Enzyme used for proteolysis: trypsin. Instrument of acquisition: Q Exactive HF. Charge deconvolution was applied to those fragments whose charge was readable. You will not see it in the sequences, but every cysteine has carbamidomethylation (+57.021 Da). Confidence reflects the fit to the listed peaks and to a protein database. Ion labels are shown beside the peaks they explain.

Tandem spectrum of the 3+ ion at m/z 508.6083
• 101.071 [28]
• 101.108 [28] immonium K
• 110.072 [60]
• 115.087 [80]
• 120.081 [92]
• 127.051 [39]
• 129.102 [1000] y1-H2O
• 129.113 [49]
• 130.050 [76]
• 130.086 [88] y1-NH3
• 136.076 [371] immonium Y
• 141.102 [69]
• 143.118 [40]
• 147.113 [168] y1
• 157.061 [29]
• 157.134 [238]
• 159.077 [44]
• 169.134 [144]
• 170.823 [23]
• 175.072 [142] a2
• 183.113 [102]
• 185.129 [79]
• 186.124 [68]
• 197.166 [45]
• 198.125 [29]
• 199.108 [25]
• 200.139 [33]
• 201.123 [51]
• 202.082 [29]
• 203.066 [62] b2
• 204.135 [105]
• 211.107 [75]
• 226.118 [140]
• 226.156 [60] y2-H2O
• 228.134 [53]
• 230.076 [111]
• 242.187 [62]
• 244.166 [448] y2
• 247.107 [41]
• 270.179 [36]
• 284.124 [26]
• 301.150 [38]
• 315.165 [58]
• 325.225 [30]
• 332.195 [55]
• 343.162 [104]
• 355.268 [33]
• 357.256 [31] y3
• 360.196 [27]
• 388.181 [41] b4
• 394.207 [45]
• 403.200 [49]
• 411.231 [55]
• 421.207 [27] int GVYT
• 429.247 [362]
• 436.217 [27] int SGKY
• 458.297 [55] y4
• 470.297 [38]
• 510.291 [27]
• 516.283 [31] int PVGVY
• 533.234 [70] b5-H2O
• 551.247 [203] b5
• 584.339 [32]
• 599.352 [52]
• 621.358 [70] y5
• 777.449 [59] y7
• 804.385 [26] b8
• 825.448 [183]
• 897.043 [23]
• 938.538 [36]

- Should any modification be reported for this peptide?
  Nope.

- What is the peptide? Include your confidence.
  1) DSGKYPVGVYTLPK: confident

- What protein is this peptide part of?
  Adenosylhomocysteinase (ahcY, Q0KF25), residues 415 to 428.

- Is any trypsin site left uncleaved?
  1 skipped, after K4.